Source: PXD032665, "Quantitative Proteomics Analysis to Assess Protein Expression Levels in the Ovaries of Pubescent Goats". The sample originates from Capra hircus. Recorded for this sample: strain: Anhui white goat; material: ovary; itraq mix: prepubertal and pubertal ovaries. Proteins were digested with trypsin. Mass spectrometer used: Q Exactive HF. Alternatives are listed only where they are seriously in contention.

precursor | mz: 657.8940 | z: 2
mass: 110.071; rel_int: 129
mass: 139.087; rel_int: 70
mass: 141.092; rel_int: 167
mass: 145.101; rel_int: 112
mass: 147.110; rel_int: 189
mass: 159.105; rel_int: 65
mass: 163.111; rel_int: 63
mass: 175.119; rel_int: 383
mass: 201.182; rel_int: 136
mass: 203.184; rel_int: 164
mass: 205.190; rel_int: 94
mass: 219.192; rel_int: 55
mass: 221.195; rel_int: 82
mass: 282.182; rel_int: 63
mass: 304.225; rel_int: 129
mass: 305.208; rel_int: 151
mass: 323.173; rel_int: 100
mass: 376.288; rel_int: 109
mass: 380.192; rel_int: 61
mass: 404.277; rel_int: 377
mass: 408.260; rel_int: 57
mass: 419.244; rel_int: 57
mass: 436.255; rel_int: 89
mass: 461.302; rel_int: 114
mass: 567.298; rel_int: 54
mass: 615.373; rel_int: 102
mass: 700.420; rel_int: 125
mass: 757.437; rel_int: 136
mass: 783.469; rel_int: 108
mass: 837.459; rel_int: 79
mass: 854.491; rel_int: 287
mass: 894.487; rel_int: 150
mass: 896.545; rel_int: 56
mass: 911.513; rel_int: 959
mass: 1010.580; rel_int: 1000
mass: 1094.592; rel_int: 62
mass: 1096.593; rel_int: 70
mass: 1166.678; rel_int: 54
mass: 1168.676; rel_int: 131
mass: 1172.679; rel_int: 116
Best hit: [iTRAQ8plex]-VGPGPALMLR
Chance of being right: 99%
Elemental formula: C52[13C]7H103N16[15N]O14S
Calculated monoisotopic mass: 1313.7796 Da
Error: -4.7 ppm
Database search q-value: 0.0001
Residues whose order the peaks leave open: P5-A6, M8-L9
Fragment ions: 175.119: y1+ | 282.182: internal PAL | 323.173: internal PGPA | 376.288: a1+ | 404.277: b1+ | 419.244: y3+ | 436.255: internal PGPAL | 461.302: b2+ | 567.298: internal PGPALM | 615.373: b4+ | 700.420: y6+ | 757.437: y7+ | 783.469: b6+ | 837.459: y8-NH3+ | 854.491: y8+ | 894.487: y9-NH3+ | 896.545: b7+ | 911.513: y9+